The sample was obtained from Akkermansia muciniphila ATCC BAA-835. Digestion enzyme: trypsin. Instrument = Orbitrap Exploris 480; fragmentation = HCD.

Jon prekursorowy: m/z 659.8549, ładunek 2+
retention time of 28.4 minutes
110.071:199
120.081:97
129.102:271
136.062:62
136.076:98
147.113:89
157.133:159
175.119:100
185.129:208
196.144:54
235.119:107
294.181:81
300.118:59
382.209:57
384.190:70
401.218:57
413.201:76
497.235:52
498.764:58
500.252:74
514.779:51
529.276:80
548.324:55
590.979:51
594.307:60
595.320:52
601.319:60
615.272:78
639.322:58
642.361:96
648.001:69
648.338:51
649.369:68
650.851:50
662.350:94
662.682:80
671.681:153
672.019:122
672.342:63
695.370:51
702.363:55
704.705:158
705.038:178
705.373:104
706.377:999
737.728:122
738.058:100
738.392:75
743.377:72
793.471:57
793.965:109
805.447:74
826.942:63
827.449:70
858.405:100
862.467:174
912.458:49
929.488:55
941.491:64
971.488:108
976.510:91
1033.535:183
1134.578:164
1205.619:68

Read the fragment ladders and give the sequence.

The precursor appears at m/z 659.8549 with charge 2+; its neutral mass is 1317.695 Da.

y ladder as read from the C-terminus, with water plus a proton (19.018) as the base:
y1 147.113: +128.095 = K
y2 294.181: +147.068 = F
y(n) 706.377: +412.196 = a gap of unknown composition
y(n) 805.447: +99.070 = V
y(n) 862.467: +57.020 = G
y(n) 976.510: +114.043 = N
y(n) 1033.535: +57.025 = G
y(n) 1134.578: +101.043 = T
y(n) 1205.619: +71.041 = A
Final y -> MH+: 113.08 = L/I

Combined: LATGNGV{412.196}FK. These steps give only the mass of each gap. Any L could be I.

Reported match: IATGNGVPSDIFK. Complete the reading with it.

412.196 Da is PSDI, whose residues add up to 412.196.
The whole peptide comes to 1317.693 Da, against 1317.695 measured.

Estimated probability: 0.99
Ions assigned: 147.113: y_1, 294.181: y_2, 706.377: y_6, 805.447: y_7, 862.467: y_8, 976.510: y_9, 1033.535: y_10, 1134.578: y_11, 1205.619: y_12, 185.129: b_2, 129.102: y_1-H2O, 594.307: y_12-H2O²⁺, 497.235: b_6-NH3, 595.320: b_7-H2O, 157.133: a_2, 650.851: p-H2O²⁺, 300.118: internal PSD, 413.201: internal PSDI, 120.081: imm F